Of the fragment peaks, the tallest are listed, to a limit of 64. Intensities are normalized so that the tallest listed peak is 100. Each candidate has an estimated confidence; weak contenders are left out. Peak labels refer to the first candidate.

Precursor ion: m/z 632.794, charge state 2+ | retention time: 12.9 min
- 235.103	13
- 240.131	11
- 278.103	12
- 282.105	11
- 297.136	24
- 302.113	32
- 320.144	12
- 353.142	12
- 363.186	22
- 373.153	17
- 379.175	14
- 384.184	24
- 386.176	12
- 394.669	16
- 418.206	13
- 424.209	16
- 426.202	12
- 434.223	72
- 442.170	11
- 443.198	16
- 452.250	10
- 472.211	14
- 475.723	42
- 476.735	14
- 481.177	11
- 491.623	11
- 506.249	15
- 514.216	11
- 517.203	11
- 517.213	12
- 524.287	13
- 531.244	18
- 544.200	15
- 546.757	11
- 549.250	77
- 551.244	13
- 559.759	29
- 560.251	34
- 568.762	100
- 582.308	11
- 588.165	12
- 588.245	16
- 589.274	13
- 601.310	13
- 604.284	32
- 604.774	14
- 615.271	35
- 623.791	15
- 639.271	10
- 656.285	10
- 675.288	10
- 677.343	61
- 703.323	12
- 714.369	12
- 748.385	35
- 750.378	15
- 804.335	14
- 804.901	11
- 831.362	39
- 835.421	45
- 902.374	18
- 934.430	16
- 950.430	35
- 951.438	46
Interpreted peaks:
363.186 → y3 +SEK
434.223 → y4 +A
549.250 → y5 +D
677.343 → y6 +K
748.385 → y7 +A
835.421 → y8 +S
418.206 → y8^2
475.723 → y9^2 +D
568.762 → y10^2 +W
604.284 → y11^2 +A
517.203 → b5
588.245 → b6 +A
831.362 → b8 +KD
531.244 → y5-H2O
559.759 → y10-H2O^2
560.251 → y10-NH3^2
297.136 → b3-H2O
623.791 → precursor-H2O^2
302.113 → internal-WD
373.153 → internal-AWD
Assignment: GAWDSAKDASEK
Match probability: 0.99
PTMs: none; Bonds covered: 9 of 11; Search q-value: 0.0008; Source protein: Uncharacterized protein ECU03_1610 isoform X1 (LOC101500567, A0A1S2X9S4); Precursor neutral mass: 1263.573 Da; Cleavage: one end was not made by the enzyme; Residues the ladder does not order: S10-K12

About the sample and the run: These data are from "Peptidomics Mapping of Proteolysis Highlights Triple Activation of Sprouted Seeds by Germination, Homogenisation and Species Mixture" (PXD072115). Tandem mass spectra were obtained on timsTOF Pro.